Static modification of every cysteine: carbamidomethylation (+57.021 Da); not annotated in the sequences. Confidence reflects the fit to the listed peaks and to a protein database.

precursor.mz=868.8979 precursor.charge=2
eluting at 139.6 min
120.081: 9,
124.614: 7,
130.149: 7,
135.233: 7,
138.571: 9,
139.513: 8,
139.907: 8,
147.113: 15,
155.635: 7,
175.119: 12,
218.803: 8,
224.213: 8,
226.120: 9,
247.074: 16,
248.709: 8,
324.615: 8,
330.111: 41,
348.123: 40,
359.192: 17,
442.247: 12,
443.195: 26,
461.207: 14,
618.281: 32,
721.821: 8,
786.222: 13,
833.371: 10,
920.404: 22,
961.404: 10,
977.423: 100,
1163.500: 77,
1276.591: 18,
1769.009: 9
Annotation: y1 175.12, y4 618.28, y7 833.37, y8 920.40, y9 977.42, y10 1163.50, y11 1276.59, b2 247.07, b3 348.12, b4 461.21, b3-H2O 330.11, b4-H2O 443.20
Top candidate: DMTLLWGSGSAPCWR
Confidence: 99%
Mods: only the fixed ones
Molecular formula: C76H113N21O22S2
Mass error: +0.1 ppm
Explained intensity: 69%
Bond coverage: 9 of 14
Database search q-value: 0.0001
Protein match: Glutathione S-transferase rho (LOC115578778, A0A671U177)
Protein's organism: Sparus aurata
Observed mass: 1735.781 Da

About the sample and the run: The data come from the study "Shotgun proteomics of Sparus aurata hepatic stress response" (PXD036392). Sample species: Sparus aurata. Conditions of this sample: material: liver; trial: net handling; time: 45 days. The protease here was trypsin. These spectra were measured on Q Exactive.